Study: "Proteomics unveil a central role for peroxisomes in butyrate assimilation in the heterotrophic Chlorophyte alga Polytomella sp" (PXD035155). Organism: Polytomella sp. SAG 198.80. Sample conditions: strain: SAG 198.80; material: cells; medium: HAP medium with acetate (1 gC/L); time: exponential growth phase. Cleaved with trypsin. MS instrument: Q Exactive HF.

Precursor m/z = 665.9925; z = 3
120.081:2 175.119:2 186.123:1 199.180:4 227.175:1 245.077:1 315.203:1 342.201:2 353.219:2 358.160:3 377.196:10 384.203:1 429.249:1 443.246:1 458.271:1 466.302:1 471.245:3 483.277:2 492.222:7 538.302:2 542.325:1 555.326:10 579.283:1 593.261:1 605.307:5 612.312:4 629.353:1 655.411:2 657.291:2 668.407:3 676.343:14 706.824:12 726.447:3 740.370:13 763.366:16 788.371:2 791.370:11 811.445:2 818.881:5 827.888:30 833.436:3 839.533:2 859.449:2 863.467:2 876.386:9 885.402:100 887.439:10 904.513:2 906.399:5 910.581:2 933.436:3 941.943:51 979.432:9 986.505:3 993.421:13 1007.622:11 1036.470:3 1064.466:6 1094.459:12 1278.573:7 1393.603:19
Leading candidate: not identified